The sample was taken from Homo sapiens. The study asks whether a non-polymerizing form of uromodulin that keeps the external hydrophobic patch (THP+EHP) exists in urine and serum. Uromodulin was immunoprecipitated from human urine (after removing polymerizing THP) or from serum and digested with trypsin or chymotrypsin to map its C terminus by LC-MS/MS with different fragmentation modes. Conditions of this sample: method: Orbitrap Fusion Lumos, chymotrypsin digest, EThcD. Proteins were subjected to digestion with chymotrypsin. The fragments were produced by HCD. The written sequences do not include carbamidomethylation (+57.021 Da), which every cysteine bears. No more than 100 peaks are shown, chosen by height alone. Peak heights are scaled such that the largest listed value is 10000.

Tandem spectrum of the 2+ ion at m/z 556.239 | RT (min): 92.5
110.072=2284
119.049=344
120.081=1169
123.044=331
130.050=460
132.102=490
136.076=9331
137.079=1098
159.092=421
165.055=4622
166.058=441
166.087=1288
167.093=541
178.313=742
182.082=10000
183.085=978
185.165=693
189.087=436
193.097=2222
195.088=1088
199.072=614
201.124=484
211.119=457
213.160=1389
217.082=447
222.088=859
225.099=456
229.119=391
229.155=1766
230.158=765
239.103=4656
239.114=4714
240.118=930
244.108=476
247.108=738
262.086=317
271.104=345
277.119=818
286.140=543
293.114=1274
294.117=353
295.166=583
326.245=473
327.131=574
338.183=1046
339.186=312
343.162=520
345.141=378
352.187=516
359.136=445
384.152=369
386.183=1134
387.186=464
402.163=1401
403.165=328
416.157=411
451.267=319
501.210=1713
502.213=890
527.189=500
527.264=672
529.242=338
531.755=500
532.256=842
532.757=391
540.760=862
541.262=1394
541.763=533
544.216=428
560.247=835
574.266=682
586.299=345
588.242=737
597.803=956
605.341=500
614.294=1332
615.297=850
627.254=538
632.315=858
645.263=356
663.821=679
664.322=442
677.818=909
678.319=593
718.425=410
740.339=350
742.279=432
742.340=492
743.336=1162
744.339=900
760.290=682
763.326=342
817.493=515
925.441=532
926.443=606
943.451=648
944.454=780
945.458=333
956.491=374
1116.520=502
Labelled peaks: Imm-Y (136.08) | Imm-Y isotope (137.08) | Imm-W (159.09) | y1 (182.08) | y1 isotope (183.09) | a2 (189.09) | b2-H2O (199.07) | b2 (217.08) | y2 (239.10) | internal-GDI (286.14) | b3-H2O (327.13) | internal-GDIG (343.16) | b3 (345.14) | y3 (352.19) | internal-WGD (359.14) | b4-H2O (384.15) | b4 (402.16) | b4 isotope (403.17) | internal-GWGD (416.16) | a5 (560.25) | b5 (588.24) | b6-H2O (627.25) | b6 (645.26) | b7-H2O (742.28) | b7 (760.29)
Putative peptide: DTQGWGDIGY (0.99)
Calculated monoisotopic mass: 1110.4618 Da | Intensity explained: 37% | Bond coverage: 8 of 9 | Source protein: N-acetylmuramoyl-L-alanine amidase (PGLYRP2, Q96PD5) | Location: 438-447 | Organism: Homo sapiens | Cleavage: one end was not made by the enzyme | Order taken from the database: D1-T2